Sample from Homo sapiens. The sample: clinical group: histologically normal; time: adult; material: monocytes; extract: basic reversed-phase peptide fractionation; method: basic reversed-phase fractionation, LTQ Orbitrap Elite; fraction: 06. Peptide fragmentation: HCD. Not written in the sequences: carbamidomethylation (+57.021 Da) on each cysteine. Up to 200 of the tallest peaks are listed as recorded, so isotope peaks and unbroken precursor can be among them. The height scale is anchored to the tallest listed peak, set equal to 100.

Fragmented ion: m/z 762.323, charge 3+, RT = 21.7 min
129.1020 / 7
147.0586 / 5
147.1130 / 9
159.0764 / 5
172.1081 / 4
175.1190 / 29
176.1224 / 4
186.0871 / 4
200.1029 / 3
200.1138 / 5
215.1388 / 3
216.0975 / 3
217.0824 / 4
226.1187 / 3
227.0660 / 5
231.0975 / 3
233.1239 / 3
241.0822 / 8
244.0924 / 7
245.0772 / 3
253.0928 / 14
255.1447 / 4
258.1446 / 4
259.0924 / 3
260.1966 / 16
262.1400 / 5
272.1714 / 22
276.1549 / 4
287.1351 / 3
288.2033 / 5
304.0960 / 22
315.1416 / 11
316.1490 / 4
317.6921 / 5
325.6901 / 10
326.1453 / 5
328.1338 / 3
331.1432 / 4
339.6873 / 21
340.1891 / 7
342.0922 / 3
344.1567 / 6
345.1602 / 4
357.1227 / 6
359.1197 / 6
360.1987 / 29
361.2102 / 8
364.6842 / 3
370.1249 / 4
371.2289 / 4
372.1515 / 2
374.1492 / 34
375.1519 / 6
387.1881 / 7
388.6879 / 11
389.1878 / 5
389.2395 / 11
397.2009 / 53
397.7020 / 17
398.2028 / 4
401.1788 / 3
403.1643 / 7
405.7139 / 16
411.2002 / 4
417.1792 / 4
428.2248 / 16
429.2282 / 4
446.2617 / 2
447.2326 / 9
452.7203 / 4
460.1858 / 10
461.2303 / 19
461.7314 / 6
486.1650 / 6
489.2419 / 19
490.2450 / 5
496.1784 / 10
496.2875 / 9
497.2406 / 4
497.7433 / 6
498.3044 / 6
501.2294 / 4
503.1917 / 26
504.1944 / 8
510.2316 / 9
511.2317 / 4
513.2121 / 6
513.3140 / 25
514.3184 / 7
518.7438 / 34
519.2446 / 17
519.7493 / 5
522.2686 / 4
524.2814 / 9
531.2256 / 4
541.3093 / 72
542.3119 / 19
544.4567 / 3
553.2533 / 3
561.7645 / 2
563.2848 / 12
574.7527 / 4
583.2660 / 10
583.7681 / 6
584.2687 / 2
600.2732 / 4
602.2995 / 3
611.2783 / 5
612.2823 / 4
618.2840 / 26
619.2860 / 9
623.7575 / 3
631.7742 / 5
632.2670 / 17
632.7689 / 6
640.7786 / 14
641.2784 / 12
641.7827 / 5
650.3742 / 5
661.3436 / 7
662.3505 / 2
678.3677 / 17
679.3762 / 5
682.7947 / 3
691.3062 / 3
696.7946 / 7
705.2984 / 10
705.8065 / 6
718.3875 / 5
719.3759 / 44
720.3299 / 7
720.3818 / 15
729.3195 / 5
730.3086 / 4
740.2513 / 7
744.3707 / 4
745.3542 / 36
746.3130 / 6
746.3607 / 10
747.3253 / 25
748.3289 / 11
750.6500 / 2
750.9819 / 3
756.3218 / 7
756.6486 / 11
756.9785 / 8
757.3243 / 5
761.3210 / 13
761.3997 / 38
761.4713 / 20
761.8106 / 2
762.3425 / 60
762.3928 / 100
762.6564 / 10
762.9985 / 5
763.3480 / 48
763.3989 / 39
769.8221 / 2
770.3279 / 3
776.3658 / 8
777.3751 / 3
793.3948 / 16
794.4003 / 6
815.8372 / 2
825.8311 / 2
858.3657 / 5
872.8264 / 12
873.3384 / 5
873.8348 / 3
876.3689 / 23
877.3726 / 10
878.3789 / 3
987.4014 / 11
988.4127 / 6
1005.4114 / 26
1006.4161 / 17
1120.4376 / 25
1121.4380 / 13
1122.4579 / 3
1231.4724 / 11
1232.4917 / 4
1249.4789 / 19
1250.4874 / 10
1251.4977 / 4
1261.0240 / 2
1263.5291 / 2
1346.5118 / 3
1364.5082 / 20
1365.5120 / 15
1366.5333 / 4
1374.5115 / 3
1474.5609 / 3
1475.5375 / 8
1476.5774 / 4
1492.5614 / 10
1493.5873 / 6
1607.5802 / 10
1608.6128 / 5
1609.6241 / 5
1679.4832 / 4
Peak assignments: 175.1190 y1 +R | 360.1987 y3 +GQ | 489.2419 y4 +E | 618.2840 y5 +E | 747.3253 y6 +E | 876.3689 y7 +E | 1005.4114 y8 +E | 1120.4376 y9 +D | 1249.4789 y10 +E | 1364.5082 y11 +D | 1492.5614 y12 +Q | 1607.5802 y13 +D | 872.8264 y14(2+) +H | 200.1138 b1 +[Carbamyl]-R | 315.1416 b2 +D | 428.2248 b3 +L | 541.3093 b4 +I | 678.3677 b5 +H | 339.6873 b5(2+) | 793.3948 b6 +D | 397.2009 b6(2+) | 461.2303 b7(2+) +Q | 518.7438 b8(2+) +D | 583.2660 b9(2+) +E | 640.7786 b10(2+) +D | 705.2984 b11(2+) +E | 769.8221 b12(2+) +E | 600.2732 y5-H2O | 729.3195 y6-H2O | 858.3657 y7-H2O | 987.4014 y8-H2O | 1231.4724 y10-H2O | 1474.5609 y12-H2O | 1475.5375 y12-NH3 | 411.2002 b3-NH3 | 524.2814 b4-NH3 | 661.3436 b5-NH3 | 776.3658 b6-NH3 | 388.6879 b6-NH3(2+) | 452.7203 b7-NH3(2+) | 510.2316 b8-NH3(2+) | 574.7527 b9-NH3(2+) | 1263.5291 b10-NH3 | 631.7742 b10-H2O(2+) | 632.2670 b10-NH3(2+) | 825.8311 b13-NH3(2+) | 513.3140 a4 | 650.3742 a5 | 756.3218 precursor-H2O(3+) | 756.6486 precursor-NH3(3+) | 186.0871 GQ internal | 216.0975 DQ-CO internal | 217.0824 DE-CO internal | 227.0660 DE-H2O internal | 231.0975 EE-CO internal | 241.0822 EE-H2O internal | 244.0924 DQ internal | 245.0772 DE internal | 253.0928 HD internal | 259.0924 EE internal | 359.1197 DQD internal | 496.1784 HDQD internal | 176.1224 y1+i | 340.1891 b5(2+)+i | 389.1878 b6-NH3(2+)+i | 397.7020 b6(2+)+i | 398.2028 b6(2+)+2i | 429.2282 b3+i | 461.7314 b7(2+)+i | 490.2450 y4+i | 514.3184 a4+i | 519.2446 b8(2+)+i | 519.7493 b8(2+)+2i | 542.3119 b4+i | 583.7681 b9(2+)+i | 584.2687 b9(2+)+2i | 619.2860 y5+i | 632.7689 b10-NH3(2+)+i | 641.2784 b10(2+)+i | 641.7827 b10(2+)+2i | 662.3505 b5-NH3+i | 679.3762 b5+i | 705.8065 b11(2+)+i | 748.3289 y6+i | 756.9785 precursor-NH3(3+)+i | 770.3279 b12(2+)+i | 777.3751 b6-NH3+i | 794.4003 b6+i | 877.3726 y7+i | 878.3789 y7+2i | 988.4127 y8-H2O+i | 1006.4161 y8+i | 1121.4380 y9+i | 1250.4874 y10+i | 1251.4977 y10+2i | 1365.5120 y11+i
Likeliest peptide: [Carbamyl]-RDLIHDQDEDEEEEEGQR
Certainty: confident
Formula: C89H137N29O42
Monoisotopic mass: 2283.9476 Da
Protein: NSFL1 cofactor p47 (NSFL1C, Q9UNZ2)
Residues: 76-93
Taxon: Homo sapiens
Observed mass: 2283.947 Da